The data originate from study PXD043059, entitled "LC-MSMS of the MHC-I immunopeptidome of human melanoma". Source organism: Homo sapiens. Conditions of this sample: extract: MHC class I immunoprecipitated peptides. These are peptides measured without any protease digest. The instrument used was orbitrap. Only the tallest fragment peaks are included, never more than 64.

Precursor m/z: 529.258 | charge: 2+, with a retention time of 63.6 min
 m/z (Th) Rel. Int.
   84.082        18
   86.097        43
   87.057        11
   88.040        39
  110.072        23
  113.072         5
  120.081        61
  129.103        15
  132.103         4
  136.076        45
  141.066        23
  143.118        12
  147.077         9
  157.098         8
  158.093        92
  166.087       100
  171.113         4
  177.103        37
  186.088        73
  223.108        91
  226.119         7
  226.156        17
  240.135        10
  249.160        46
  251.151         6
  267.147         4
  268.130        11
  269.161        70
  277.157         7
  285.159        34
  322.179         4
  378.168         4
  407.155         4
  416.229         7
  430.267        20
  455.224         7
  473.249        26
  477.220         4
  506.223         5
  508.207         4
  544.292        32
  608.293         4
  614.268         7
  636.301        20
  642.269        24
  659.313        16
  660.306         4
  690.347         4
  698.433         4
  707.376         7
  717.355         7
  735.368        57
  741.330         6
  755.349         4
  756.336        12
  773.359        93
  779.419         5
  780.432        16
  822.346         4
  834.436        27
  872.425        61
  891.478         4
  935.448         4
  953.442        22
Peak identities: y1 132.103; y2 269.161; y3 416.229; y4 473.249; y5 544.292; y6 659.313; y7 773.359; y8 872.425; b2 186.088; b3 285.159; y2-H2O 251.151; y7-H2O 755.349; y7-NH3 756.336; b3-H2O 267.147; b3-NH3 268.130; a1 87.057; a2 158.093; AV-CO internal 143.118; AV internal 171.113; L/I immonium 86.097; D immonium 88.040; H immonium 110.072; F immonium 120.081
Candidates, best first:
- NAVNDAGFHL 0.99
Theoretical neutral mass: 1056.4989 Da
Explained intensity: 51%
Cleavages seen: 8 of 9
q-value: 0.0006
Protein match: Calpain-3 (CAPN3, P20807)
Position in protein: 749-758
Organism: Homo sapiens
Likely interfering peptide: KTQDYVVGF/2 at m/z 528.77, with y1 166.087; y2 223.108; y3 322.179; b5 636.301; b6 735.368; b7 834.436